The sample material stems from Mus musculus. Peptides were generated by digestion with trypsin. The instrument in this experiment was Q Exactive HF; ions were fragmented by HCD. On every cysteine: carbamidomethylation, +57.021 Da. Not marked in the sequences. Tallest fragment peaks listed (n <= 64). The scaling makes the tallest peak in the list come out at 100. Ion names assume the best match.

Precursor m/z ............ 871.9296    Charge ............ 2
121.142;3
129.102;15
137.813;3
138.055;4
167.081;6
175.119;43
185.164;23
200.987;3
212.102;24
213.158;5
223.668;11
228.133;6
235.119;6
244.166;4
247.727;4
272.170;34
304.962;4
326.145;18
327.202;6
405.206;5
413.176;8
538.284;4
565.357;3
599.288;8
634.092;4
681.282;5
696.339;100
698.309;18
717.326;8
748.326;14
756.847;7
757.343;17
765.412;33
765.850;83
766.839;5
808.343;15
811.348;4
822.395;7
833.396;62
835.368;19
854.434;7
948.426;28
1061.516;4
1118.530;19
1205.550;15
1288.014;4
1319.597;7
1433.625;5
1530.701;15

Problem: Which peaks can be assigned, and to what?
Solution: 175.119: y1, 185.164: a2, 212.102: PN internal, 213.158: b2, 235.119: HP internal, 326.145: PNN internal, 405.206: y3, 413.176: PNNS internal, 599.288: y5, 696.339: y6, 717.326: y13(2+), 756.847: y14-18(2+), 757.343: y14-17(2+), 765.850: y14(2+), 822.395: y15(2+), 833.396: y7, 948.426: y8, 1061.516: y9, 1118.530: y10, 1205.550: y11, 1319.597: y12, 1530.701: y14

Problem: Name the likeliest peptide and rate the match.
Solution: VLPNNSGIDHPGHTER, secure, 99%

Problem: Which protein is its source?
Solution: Leucine zipper protein 4 (Luzp4, L7N278), residues 214 to 229.

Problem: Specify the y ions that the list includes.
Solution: y1, y3, y5, y6, y7, y8, y9, y10, y11, y12, y13, y14 and y15.

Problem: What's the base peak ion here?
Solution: mz=696.339; ion=y6; description=the last 6 residues (PGHTER), charge 1+

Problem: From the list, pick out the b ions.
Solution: b2.